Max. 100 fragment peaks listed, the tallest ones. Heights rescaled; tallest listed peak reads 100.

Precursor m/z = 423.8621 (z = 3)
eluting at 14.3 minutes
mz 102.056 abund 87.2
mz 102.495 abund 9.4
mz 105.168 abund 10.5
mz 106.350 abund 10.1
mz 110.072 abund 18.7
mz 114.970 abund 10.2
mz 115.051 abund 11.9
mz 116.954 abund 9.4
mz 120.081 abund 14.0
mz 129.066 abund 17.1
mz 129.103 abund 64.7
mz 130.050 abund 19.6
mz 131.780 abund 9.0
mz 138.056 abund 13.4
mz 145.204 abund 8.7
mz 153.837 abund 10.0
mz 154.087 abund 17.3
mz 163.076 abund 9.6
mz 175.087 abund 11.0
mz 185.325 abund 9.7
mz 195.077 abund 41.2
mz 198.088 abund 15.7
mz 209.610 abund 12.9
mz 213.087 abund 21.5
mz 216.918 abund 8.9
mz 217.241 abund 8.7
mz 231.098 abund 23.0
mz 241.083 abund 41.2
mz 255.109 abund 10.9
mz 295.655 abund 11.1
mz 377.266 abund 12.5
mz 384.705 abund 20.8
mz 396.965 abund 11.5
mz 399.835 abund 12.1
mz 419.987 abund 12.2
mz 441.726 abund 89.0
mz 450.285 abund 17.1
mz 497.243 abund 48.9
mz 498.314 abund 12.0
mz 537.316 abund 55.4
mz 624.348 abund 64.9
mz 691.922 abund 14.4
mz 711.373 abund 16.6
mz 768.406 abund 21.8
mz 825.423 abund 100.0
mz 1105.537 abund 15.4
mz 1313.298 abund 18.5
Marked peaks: y3 = 450.285 | y4 = 537.316 | y5 = 624.348 | y6 = 711.373 | y7 = 768.406 | y7^2+ = 384.705 | y8 = 825.423 | y9^2+ = 441.726 | y10-H2O^2+ = 497.243 | b2-H2O = 241.083 | a1 = 102.056 | a2 = 231.098 | internal GG = 115.051 | imm F = 120.081
Best candidate: EEEGGGSSSKRF
Probability: 99%
Modifications: none
Monoisotopic mass: 1268.5633 Da
Mass error: +0.9 ppm
Matched intensity: 55%
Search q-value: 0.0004
Protein match: Tyrosine-protein kinase ABL1 (ABL1, P00519)
Location: 702-713
Species: Homo sapiens

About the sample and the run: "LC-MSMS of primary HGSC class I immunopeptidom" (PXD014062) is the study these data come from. The sample analysed here came from Homo sapiens. Sample conditions: material: ovarian tumor tissue; clinical group: high-grade serous ovarian carcinoma; extract: MHC class I immunoprecipitated peptides (W6/32). The workflow contained no protease digestion step. Instrument used: Q Exactive HF.